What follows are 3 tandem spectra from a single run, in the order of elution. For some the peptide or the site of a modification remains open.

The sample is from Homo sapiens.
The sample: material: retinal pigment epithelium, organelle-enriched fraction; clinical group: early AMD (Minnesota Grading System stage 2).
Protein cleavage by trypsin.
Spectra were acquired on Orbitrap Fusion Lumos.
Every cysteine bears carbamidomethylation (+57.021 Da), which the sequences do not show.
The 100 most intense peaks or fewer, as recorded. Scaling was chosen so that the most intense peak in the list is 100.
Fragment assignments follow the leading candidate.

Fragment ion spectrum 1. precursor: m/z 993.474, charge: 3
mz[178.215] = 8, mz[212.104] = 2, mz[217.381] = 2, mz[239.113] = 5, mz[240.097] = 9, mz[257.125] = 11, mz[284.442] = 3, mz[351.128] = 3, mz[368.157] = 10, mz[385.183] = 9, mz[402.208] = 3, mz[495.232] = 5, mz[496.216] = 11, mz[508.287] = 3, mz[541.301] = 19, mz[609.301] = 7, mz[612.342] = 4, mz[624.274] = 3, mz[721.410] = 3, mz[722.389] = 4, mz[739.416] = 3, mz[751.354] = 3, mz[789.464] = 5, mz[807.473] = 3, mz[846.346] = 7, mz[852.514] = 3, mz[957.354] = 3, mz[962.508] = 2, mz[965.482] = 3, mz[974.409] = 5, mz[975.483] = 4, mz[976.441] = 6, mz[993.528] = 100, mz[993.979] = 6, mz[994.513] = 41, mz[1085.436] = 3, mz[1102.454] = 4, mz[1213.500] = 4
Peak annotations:
- 239.113: b2-H2O
- 240.097: b2-NH3
- 257.125: b2
- 368.157: b3-NH3
- 385.183: b3
- 495.232: b4-H2O
- 496.216: b4-NH3
- 609.301: b5-NH3
- 721.410: b6-H2O
- 722.389: b6-NH3
- 739.416: b6
- 846.346: y7
- 974.409: y8
- 1085.436: y9-NH3
- 1102.454: y9
- 1213.500: y10-NH3
Proposed sequence: QQQQLLIQQQQQQQQQQTQQN(deam)HMS (confidence 0.55) / QQQQLLIQQQQQQQQQQTQQ(deam)NHMS (confidence 0.15) / QQQQLLIQQQQQQQQQQTQ(deam)QNHMS (confidence 0.10)
From protein: Protein lin-7 homolog A (LIN7A, O14910) | Observed mass: 2977.400 Da

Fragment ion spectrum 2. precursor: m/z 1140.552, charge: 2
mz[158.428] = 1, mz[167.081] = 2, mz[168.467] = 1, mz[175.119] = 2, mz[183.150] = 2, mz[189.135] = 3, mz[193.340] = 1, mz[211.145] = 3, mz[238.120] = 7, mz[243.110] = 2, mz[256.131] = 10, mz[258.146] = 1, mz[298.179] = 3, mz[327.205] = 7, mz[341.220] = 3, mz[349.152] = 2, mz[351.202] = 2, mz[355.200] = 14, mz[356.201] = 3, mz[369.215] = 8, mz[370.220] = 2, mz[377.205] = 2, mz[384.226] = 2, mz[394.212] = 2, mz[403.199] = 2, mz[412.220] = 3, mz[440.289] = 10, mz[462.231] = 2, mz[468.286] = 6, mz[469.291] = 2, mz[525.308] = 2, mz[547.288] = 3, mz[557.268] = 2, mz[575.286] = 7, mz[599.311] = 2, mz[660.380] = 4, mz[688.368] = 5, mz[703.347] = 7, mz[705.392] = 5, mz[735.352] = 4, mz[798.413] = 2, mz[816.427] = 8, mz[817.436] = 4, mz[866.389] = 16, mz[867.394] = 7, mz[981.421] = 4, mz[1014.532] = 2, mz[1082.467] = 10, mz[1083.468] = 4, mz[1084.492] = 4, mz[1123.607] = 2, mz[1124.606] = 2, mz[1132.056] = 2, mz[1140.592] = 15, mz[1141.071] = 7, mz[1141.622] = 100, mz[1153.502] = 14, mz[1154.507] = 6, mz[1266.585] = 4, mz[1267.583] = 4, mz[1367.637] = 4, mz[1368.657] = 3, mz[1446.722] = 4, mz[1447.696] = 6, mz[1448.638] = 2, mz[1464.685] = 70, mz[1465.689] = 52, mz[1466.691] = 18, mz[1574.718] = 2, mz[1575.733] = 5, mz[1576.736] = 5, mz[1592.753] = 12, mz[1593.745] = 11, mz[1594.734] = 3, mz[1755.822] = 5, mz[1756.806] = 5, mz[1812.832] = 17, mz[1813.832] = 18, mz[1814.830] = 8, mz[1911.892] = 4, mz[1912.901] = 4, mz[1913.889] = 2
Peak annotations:
- 183.150: a2
- 189.135: y1
- 211.145: b2
- 238.120: internal PSA-H2O
- 256.131: internal PSA
- 258.146: internal SAV
- 298.179: b3
- 341.220: a4
- 349.152: internal GYQ
- 351.202: b4-H2O
- 355.200: internal PSAV
- 356.201: internal PSAV iso1
- 369.215: b4
- 370.220: b4 iso1
- 412.220: internal PSAVG
- 440.289: a5
- 468.286: b5
- 469.291: b5 iso1
- 525.308: b6
- 575.286: internal PSAVGY
- 599.311: internal PTLATD
- 660.380: a7
- 688.368: b7
- 735.352: y6
- 798.413: b8-H2O
- 816.427: b8
- 817.436: b8 iso1
- 866.389: y7
- 867.394: y7 iso1
- 981.421: y8
- 1014.532: b10
- 1082.467: y9
- 1083.468: y9 iso1
- 1132.056: precursor-NH3++
- 1153.502: y10
- 1154.507: y10 iso1
- 1266.585: y11
- 1267.583: y11 iso1
- 1367.637: y12
- 1464.685: y13
- 1465.689: y13 iso1
- 1466.691: y13 iso2
- 1574.718: y14-H2O
- 1575.733: y14-NH3
- 1576.736: y14-NH3 iso1
- 1592.753: y14
- 1593.745: y14 iso1
- 1755.822: y15
- 1812.832: y16
- 1813.832: y16 iso1
- 1814.830: y16 iso2
- 1911.892: y17
- 1912.901: y17 iso1
- 1913.889: y17 iso2
Proposed sequence: IPSAVGYQPTLATDMGTMQER(me) (confidence 0.45) / IPSAVGYQPTLATDMGTMQE(me)R (confidence 0.40)
From protein: ATP synthase F(1) complex subunit beta, mitochondrial (ATP5F1B, P06576) | Observed mass: 2279.089 Da

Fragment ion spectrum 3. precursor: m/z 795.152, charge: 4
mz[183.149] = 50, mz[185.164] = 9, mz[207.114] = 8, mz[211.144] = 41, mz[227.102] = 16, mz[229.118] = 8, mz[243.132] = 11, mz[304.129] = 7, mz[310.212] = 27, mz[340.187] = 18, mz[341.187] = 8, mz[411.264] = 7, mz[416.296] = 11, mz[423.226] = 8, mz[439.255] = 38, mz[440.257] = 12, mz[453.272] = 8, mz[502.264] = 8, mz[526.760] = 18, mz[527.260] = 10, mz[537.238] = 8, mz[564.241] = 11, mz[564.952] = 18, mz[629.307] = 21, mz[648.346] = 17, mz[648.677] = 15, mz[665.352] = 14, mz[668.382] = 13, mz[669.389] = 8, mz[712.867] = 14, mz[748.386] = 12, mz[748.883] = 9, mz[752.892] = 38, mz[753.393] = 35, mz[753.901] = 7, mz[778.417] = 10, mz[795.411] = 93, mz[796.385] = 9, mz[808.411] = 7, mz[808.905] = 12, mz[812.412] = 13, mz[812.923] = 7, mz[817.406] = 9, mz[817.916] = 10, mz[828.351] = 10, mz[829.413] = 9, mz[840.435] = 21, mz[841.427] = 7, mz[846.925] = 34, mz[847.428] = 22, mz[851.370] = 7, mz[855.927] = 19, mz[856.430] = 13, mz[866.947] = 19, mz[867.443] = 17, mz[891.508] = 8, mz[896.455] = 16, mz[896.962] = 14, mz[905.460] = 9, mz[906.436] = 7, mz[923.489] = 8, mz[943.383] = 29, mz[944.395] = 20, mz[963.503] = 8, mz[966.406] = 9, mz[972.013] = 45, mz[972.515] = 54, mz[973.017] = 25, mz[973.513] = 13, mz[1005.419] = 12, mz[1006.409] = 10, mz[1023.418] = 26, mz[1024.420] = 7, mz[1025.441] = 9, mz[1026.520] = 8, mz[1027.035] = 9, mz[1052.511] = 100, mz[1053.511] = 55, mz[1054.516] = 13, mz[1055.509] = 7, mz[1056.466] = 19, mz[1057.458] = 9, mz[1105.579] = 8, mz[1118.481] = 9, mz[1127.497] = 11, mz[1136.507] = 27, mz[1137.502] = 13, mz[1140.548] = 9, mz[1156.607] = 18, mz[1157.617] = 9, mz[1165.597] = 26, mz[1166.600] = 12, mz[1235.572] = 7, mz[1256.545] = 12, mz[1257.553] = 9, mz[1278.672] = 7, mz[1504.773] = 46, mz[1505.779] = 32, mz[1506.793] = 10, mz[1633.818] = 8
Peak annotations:
- 183.149: internal PI-CO
- 207.114: a2
- 211.144: internal PI
- 227.102: internal EP
- 229.118: internal VE
- 243.132: internal EI
- 304.129: b3-H2O
- 310.212: internal IVP
- 340.187: internal PEI
- 341.187: internal PEI iso1
- 416.296: y3
- 439.255: internal PIVE
- 440.257: internal PIVE iso1
- 453.272: internal PEIL
- 502.264: y13+++
- 526.760: y9++
- 527.260: y9++ iso1
- 648.346: y17+++
- 648.677: y17+++ iso1
- 665.352: internal PIVEPE
- 668.382: y5
- 669.389: y5 iso1
- 752.892: y13++
- 753.393: y13++ iso1
- 753.901: y13++ iso2
- 808.411: y14-H2O++
- 808.905: y14-NH3++
- 817.406: y14++
- 840.435: y7
- 851.370: b7
- 866.947: y15++
- 867.443: y15++ iso1
- 923.489: y16++
- 963.503: y17-NH3++
- 966.406: b8
- 972.013: y17++
- 972.515: y17++ iso1
- 973.017: y17++ iso2
- 973.513: y17++ iso3
- 1005.419: b9-H2O
- 1023.418: b9
- 1024.420: b9 iso1
- 1052.511: y9
- 1053.511: y9 iso1
- 1054.516: y9 iso2
- 1118.481: b10-H2O
- 1136.507: b10
- 1137.502: b10 iso1
- 1165.597: y10
- 1166.600: y10 iso1
- 1235.572: b11
- 1278.672: y11
- 1504.773: y13
- 1505.779: y13 iso1
- 1506.793: y13 iso2
- 1633.818: y14
Proposed sequence: YASICQQN(deam)GIVPIVEPEILPDGDHDLKR (confidence 0.95)
Mods: deamidation on N8 | Formula: C139H221N37O46S | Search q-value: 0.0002 | Observed mass: 3176.579 Da | Stretches of unproven order: Y1-Q7, P16-E17, P20-D21, G22-D23, H24-D25, L26-R28